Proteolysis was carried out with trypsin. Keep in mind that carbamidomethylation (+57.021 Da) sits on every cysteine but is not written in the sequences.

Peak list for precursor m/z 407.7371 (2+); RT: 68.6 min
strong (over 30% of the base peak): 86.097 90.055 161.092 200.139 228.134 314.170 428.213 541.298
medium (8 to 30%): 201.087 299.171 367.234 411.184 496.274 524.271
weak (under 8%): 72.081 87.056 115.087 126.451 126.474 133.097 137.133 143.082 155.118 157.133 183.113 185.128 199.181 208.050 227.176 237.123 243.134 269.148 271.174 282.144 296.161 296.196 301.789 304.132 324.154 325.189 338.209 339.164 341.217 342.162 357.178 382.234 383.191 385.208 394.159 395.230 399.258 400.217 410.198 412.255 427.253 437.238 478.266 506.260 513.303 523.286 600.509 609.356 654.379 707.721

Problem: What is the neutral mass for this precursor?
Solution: 813.460 Da. Working: subtract the proton mass 1.00728 from the m/z, then multiply by 2.

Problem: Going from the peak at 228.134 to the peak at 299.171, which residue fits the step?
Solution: The gap is 71.037, which matches alanine (A), residue mass 71.037.

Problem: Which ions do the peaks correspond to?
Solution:
ion	m/z
imm. L/I	86.097
a1	87.056
y1	90.055
y2-H2O	143.082
internal LA-CO	157.133
y2	161.092
internal LA	185.128
internal LI-CO	199.181
a2	200.139
internal AE	201.087
internal LI	227.176
b2	228.134
internal EL	243.134
a3	271.174
b3-NH3	282.144
internal LAE-H2O	296.161
b3	299.171
internal LAE	314.170
a4	400.217
b4-H2O	410.198
b4-NH3	411.184
internal LAEL	427.253
b4	428.213
a5	513.303
b5-H2O	523.286
b5-NH3	524.271
b5	541.298
b6	654.379

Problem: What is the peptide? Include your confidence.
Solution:
- NLAELIAA, 0.99

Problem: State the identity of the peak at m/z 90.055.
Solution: Peak m/z 90.055 -> y1: the last residue (A), charge 1+.

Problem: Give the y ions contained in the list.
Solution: y1 and y2.